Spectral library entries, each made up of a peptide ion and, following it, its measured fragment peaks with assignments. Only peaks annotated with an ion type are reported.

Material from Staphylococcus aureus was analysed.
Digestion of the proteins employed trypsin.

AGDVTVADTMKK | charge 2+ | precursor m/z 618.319
101.07 4 a2
129.07 13 b2
129.10 21 y1-H2O
130.09 6 y1-NH3
143.12 4 internal-VA-CO
147.11 13 y1
171.11 4 internal-VA
173.13 6 internal-VT-CO
183.11 10 internal-VT-H2O
187.11 16 internal-DV-CO
201.12 25 internal-VT
215.10 4 internal-DV
244.09 96 b3
260.14 6 internal-MK
272.12 4 internal-GDV
275.21 11 y2
288.12 4 internal-ADT
315.17 43 a4
343.16 16 b4
406.25 5 y3
426.20 19 b5-H2O
444.21 13 b5
447.24 9 y8^2
496.78 7 y9^2
507.30 15 y4
525.27 6 b6-H2O
554.29 4 y10^2
582.80 6 y11^2
609.32 11 parent-H2O^2
622.32 14 y5
693.36 57 y6
792.43 52 y7
875.46 4 y8-H2O
893.48 100 y8
992.54 7 y9
Reliability: very strong, 99%

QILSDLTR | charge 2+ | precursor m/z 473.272
84.04 5 imm(Q-NH3)
86.10 100 imm(L/I)
101.07 5 a1
158.09 2 y1-NH3
173.13 4 internal-LS-CO
175.12 14 y1
187.14 5 internal-LT-CO
197.13 33 internal-LT-H2O
201.12 4 internal-LS
214.16 41 a2
215.14 2 internal-LT
224.14 22 b2-H2O
225.12 3 b2-NH3
242.15 9 b2
259.14 4 y2-NH3
276.17 5 y2
298.14 2 internal-LSD-H2O
316.15 3 internal-LSD
337.23 5 b3-H2O
338.21 4 b3-NH3
352.70 3 y6^2
389.25 23 y3
464.27 59 parent-H2O^2
504.28 19 y4
539.28 4 b5-H2O
573.30 2 y5-H2O
591.31 62 y5
686.38 2 y6-H2O
704.39 68 y6
817.47 7 y7
Reliability: very strong, 99%

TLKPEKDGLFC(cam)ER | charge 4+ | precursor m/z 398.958
120.08 96 imm(F)
133.04 12 imm(C(cam))
158.09 4 y1-NH3
175.12 30 y1
187.14 54 a2
199.11 5 internal-PE-CO
215.14 11 b2
227.10 7 internal-PE
232.60 6 y3^2
242.19 8 internal-LK
244.13 3 internal-KD
286.15 5 y2-H2O
290.08 4 internal-C(cam)E
304.16 32 y2
306.13 7 y4^2
355.20 5 internal-KPE
446.18 3 y3-H2O
447.16 11 y3-NH3
464.19 100 y3
512.75 7 y8^2
611.26 27 y4
616.79 4 y10-H2O^2
625.80 27 y10^2
640.33 11 internal-PEKDGL
781.37 5 y6
896.40 7 y7
1024.49 4 y8
Reliability: very strong, 99%

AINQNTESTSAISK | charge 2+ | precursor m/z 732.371
129.10 13 y1-H2O
147.11 17 y1
157.13 100 a2
185.13 46 b2
234.15 77 y2
243.11 58 internal-NQ
299.17 26 b3
347.23 24 y3
418.27 13 y4
505.30 16 y5
574.28 18 y11-H2O^2
606.35 12 y6
631.80 13 y12-NH3^2
693.38 45 y7
822.42 52 y8
923.47 57 y9
1019.50 10 y10-H2O
1020.50 14 y10-NH3
1037.51 91 y10
1148.55 23 y11-NH3
1165.56 21 y11
1262.59 14 y12-NH3
1279.61 30 y12
Reliability: very strong, 99%

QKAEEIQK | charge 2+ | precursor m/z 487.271
84.05 15 imm(E-H2O)
84.08 27 imm(K-NH3)
86.10 12 imm(L/I)
101.07 22 a1
102.06 6 imm(E)
129.10 87 y1-H2O
130.09 15 y1-NH3
147.11 31 y1
239.15 25 b2-H2O
240.13 100 b2-NH3
257.16 8 b2
258.15 51 y2-NH3
275.17 12 y2
311.17 8 b3-NH3
330.13 6 internal-AEE
341.18 5 b6-H2O^2
388.25 12 y3
423.24 9 y7^2
440.22 6 b4-NH3
478.27 89 parent-H2O^2
478.76 76 parent-NH3^2
517.30 12 y4
568.27 5 b5-H2O
646.34 12 y5
681.35 10 b6-H2O
699.38 5 b6
717.38 35 y6
Reliability: very strong, 99%